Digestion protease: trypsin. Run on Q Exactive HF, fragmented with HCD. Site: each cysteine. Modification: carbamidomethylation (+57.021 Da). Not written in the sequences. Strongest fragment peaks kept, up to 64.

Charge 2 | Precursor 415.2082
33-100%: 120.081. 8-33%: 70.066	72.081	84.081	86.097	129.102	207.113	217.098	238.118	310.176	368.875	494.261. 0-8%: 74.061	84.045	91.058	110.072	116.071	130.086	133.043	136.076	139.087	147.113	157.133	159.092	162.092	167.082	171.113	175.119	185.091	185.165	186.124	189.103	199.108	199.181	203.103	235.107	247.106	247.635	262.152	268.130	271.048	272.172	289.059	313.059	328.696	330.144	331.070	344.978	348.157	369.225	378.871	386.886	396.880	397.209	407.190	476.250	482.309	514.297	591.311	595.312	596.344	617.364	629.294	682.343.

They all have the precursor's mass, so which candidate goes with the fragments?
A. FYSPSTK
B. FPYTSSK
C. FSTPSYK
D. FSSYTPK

C

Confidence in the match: 99%
Labelled peaks: 70.066 immonium P, 74.061 immonium T, 84.081 immonium K-NH3, 120.081 immonium F, 129.102 y1-H2O, 130.086 y1-NH3, 136.076 immonium Y, 147.113 y1, 167.082 internal PS-H2O, 171.113 internal TP-CO, 185.091 internal PS, 199.108 internal TP, 207.113 a2, 217.098 b2-H2O, 235.107 b2, 247.635 y4 2+, 310.176 y2, 330.144 internal PSY-H2O, 348.157 internal PSY, 397.209 y3, 476.250 y4-H2O, 494.261 y4, 595.312 y5, 682.343 y6